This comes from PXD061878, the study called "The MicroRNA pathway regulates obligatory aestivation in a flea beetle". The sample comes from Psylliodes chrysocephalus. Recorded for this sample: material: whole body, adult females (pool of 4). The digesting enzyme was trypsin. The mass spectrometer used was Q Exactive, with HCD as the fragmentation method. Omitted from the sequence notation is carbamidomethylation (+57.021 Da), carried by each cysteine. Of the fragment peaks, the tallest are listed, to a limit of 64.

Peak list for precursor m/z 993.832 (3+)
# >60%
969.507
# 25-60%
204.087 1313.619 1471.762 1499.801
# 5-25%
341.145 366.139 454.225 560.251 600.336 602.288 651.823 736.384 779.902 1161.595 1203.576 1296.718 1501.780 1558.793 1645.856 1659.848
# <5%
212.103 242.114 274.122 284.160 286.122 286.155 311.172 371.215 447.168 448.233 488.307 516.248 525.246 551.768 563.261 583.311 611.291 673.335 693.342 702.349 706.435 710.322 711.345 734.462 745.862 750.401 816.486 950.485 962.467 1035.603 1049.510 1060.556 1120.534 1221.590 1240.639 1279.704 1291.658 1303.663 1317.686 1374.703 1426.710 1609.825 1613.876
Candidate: MPGITSFDLSATVTSPGGVTEDAEIKEVK (confident)
Modified residues: none
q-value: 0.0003
Source protein: Filamin (PSYICH_LOCUS4462, A0A9P0GBA2)
Protein's organism: Psylliodes chrysocephalus
Precursor neutral mass: 2978.474 Da
Residues the ladder does not order: M1-G3, I4-T5, S6-L9, G18-V19, E21-D22, A23-K29
Labelled peaks: {"internal PGG": 212.103, "internal SPG": 242.114, "b3": 286.122, "internal PGGV": 311.172, "y14²⁺": 736.384, "y15²⁺": 779.902, "y7": 816.486, "b9": 962.467, "b10": 1049.510, "y9": 1060.556, "b11": 1120.534, "y10": 1161.595, "b12-H2O": 1203.576, "b12": 1221.590, "y24²⁺": 1240.639, "y12": 1317.686, "y13": 1374.703, "y14": 1471.762, "y15": 1558.793, "y16": 1659.848}